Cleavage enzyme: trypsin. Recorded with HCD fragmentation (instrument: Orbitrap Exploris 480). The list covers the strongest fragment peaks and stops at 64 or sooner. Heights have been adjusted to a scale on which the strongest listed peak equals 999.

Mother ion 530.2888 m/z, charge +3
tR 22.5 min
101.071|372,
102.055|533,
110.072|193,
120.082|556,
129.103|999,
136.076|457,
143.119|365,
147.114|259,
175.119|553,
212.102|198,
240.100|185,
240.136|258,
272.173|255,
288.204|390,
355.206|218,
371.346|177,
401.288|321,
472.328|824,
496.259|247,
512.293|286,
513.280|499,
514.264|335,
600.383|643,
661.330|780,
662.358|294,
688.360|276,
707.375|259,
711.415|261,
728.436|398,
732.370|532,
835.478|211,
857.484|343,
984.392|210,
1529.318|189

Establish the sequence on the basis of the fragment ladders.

A neutral mass of 1587.845 Da follows from the precursor at m/z 530.2888 with charge 3+.

Beginning at water plus a proton (19.018), read the y ions from the C-terminus:
y1 175.119: +156.101 = R
y2 288.204: +113.085 = L/I
y3 401.288: +113.084 = L/I
y4 472.328: +71.040 = A
y5 600.383: +128.055 = Q
y6 728.436: +128.053 = Q
y7 857.484: +129.048 = E
Subtract the last y ion from the whole peptide (MH+): 731.37 = residues left unassigned

b ions, from the N-terminus, starting at a proton (1.007):
b? 514.264: +513.257 = residues left unassigned
b? 661.330: +147.066 = F
b? 732.370: +71.040 = A

What the steps support is <513.257>FAEQQALLR; they leave the rest open. Any L could be I.

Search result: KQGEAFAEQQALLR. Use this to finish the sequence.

Gap 513.257 -> KQGEA (513.255)
Its calculated mass is 1587.837 Da, and the precursor gives 1587.845.

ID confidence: 99%
Peak assignments:
175.119	y1
288.204	y2
401.288	y3
472.328	y4
600.383	y5
728.436	y6
857.484	y7
514.264	b5
661.330	b6
732.370	b7
711.415	y6-NH3
240.136	b2-NH3
496.259	b5-H2O
101.071	Imm-Q
102.055	Imm-E
120.082	Imm-F